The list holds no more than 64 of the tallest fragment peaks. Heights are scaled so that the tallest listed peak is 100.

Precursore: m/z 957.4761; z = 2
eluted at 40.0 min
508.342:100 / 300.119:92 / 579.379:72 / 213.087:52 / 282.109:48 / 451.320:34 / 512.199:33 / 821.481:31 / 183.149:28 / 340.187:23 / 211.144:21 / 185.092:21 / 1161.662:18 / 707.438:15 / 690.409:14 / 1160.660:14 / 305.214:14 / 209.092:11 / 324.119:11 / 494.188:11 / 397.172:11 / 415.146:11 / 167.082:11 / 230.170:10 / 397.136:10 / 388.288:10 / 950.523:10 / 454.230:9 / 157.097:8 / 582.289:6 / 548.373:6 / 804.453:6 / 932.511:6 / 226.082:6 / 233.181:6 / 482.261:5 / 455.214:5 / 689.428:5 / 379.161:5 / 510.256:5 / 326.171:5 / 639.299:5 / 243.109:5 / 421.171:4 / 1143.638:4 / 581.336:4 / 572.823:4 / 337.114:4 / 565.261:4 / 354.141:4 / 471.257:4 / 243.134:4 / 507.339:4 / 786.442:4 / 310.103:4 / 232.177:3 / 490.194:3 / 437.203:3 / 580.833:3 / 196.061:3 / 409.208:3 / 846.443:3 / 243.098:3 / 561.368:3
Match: [Acetyl]-AEPDPSDPLENQAGK[TMTpro] (confidence 0.99)
Chemical formula: C75[13C]7H129N19[15N]2O31 | Explained intensity: 67% | Backbone bonds with an ion: 8 of 14 | Protein's organism: Rattus norvegicus | Measured neutral mass: 1912.938 Da | Order not fixed by the main ion series: A1-E2, P3-D7, P8-L9
Interpreted peaks: 508.342 (y2) | 300.119 (internal DPS) | 579.379 (y3) | 282.109 (internal DPS-H2O) | 451.320 (y1) | 512.199 (internal PDPSD) | 821.481 (y5) | 340.187 (internal PLE) | 1161.662 (y8 isotope) | 707.438 (y4) | 690.409 (y4-NH3) | 1160.660 (y8) | 305.214 (intact tag) | 397.172 (internal PDPS) | 415.146 (internal DPSD) | 950.523 (y6) | 454.230 (internal PLEN) | 582.289 (internal PLENQ) | 804.453 (y5-NH3) | 932.511 (y6-H2O) | 455.214 (internal DPLE) | 689.428 (y4-H2O) | 510.256 (internal PSDPL) | 326.171 (internal DPL) | 639.299 (internal PSDPLE) | 1143.638 (y8-NH3) | 581.336 (y8²⁺ isotope) | 580.833 (y8²⁺) | 243.098 (b2) | 561.368 (y3-H2O)

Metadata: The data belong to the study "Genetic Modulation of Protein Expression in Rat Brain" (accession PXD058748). The sample was sourced from Rattus norvegicus. Experimental condition: material: whole brain. The digesting enzyme was trypsin. Instrument and fragmentation method: Orbitrap Fusion, HCD.